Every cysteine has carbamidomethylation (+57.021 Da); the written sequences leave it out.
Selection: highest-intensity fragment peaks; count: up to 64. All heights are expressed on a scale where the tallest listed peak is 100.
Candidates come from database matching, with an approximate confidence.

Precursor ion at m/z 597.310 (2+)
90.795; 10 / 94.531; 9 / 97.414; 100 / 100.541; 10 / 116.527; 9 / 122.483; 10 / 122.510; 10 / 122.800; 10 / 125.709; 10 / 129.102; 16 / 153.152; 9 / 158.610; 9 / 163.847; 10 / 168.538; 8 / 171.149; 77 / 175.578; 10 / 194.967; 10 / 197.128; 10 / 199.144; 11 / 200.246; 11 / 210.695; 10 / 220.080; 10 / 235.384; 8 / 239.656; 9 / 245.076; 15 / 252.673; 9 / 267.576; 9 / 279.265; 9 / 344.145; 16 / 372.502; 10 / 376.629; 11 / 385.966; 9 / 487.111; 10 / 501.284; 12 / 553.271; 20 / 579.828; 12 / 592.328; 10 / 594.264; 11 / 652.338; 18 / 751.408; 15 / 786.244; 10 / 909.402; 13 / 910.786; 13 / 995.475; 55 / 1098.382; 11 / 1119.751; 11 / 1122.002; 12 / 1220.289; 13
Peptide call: VVDEVVSAYGR (probable, 90%)
Modifications: none
Formula: C52H84N14O18
Theoretical neutral mass: 1192.6088 Da
Cleavages seen: 4 of 10
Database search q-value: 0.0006
From protein: Seed maturation protein PM34 (PM34, A0A0R4J681)
Position in protein: 116-126
Ions assigned: 171.149 a2+; 199.144 b2+; 344.145 internal VDE; 553.271 y5+; 652.338 y6+; 751.408 y7+; 995.475 y9+

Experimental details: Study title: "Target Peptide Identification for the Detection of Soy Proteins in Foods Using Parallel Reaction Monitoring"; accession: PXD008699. This sample is of Glycine max origin. The study sought target peptides for detecting soy protein in foods such as a cookie matrix using parallel reaction monitoring. Soy ingredients were extracted and digested and analysed by data-dependent discovery LC-MS/MS to find candidate peptides. The sample: material: seed (soy ingredient); extract: Tris-HCl urea DTT PVPP buffer, tryptic digest. Cleaved with trypsin. How were the spectra acquired? On Q Exactive, using HCD.